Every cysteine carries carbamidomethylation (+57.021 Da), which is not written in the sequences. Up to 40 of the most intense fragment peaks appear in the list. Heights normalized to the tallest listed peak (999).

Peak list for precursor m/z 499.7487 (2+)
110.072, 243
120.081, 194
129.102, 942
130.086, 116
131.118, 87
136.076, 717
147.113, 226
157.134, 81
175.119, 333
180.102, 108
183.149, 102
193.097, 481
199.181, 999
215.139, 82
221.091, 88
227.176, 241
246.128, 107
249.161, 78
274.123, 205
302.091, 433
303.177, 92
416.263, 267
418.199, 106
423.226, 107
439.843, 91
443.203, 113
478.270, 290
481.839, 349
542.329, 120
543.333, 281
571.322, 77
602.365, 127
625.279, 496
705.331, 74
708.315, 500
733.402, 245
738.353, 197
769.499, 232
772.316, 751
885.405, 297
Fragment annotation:
| m/z | ion |
|---|---|
| 147.113 | y1 +K |
| 423.226 | y3 +FE |
| 625.279 | y5 +SD |
| 772.316 | y6 +M[Oxidation] |
| 885.405 | y7 +L |
| 443.203 | y7^2+ |
| 227.176 | b2 +LL |
| 129.102 | y1-H2O |
| 130.086 | y1-NH3 |
| 705.331 | b6-H2O |
| 199.181 | a2 |
| 120.081 | imm(F) |
Assignment: LLM[Oxidation]SDFEK 0.98
Modified residues: oxidation on M3
Theoretical neutral mass: 997.4790 Da
Bonds covered: 5 of 7
Species: Liquorilactobacillus hordei
Neutral mass: 997.483 Da
Residues the ladder does not order: S4-D5, F6-E7

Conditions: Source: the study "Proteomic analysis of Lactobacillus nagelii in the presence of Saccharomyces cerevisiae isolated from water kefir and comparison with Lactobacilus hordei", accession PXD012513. The sample was digested using trypsin. The instrument in this experiment was Q Exactive HF; ions were fragmented by HCD.